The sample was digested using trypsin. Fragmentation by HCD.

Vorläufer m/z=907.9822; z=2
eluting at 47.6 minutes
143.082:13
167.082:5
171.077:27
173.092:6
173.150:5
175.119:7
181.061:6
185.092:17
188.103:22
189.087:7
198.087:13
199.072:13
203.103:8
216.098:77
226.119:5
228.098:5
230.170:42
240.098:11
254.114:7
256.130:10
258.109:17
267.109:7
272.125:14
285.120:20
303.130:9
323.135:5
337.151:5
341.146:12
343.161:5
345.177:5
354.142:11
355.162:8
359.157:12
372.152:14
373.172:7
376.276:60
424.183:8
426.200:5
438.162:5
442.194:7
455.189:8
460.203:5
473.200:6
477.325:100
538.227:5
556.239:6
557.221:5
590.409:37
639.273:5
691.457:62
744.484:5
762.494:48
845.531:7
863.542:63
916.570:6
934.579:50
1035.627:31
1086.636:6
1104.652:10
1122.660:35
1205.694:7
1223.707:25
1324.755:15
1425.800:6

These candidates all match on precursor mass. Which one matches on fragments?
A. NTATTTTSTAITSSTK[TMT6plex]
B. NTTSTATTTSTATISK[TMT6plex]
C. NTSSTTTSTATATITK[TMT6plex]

Option C.

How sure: 99%
Fragment ions: {"171.077": "TS-H2O internal", "173.092": "TA internal", "185.092": "TT-H2O internal", "188.103": "a2", "189.087": "TS internal", "198.087": "b2-H2O", "199.072": "b2-NH3", "203.103": "TT internal", "216.098": "b2", "230.170": "intact tag", "285.120": "b3-H2O", "303.130": "b3", "345.177": "TATA internal", "372.152": "b4-H2O", "376.276": "y1", "473.200": "b5-H2O", "477.325": "y2", "590.409": "y3", "691.457": "y4", "744.484": "y5-H2O", "762.494": "y5", "845.531": "y6-H2O", "863.542": "y6", "916.570": "y7-H2O", "934.579": "y7", "1035.627": "y8", "1104.652": "y9-H2O", "1122.660": "y9", "1205.694": "y10-H2O", "1223.707": "y10", "1324.755": "y11", "1425.800": "y12"}